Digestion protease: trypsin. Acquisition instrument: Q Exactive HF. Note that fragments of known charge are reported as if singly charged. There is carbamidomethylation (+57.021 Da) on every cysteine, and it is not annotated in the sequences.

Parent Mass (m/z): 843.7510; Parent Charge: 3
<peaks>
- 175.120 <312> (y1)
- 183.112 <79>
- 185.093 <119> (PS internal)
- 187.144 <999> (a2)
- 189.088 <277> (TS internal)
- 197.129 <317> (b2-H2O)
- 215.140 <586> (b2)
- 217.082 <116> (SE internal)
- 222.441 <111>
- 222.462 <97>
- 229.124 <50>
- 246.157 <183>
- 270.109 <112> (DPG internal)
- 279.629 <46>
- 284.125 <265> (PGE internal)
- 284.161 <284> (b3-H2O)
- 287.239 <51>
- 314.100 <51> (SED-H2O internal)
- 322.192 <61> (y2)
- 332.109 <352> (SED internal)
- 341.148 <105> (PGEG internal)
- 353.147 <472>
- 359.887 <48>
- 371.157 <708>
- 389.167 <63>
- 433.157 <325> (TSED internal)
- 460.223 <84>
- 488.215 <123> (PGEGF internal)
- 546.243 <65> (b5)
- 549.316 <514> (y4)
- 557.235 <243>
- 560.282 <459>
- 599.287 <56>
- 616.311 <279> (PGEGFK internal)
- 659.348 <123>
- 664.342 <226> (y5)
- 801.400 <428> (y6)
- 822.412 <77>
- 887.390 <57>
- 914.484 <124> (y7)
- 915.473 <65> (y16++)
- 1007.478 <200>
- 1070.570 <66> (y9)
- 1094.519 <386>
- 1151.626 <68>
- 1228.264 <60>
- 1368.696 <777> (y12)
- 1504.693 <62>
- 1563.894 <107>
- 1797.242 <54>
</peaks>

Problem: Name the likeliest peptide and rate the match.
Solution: ITSEDPGEGFKPSNGVLHDLNFR
Est. probability: 0.99
Could also be: none found

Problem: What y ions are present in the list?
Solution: y1, y2, y4, y5, y6, y7, y9, y12 and y16.

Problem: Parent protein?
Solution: Biotin carboxylase (SMACR_09567, A0A8S8ZG96), residues 451 to 473.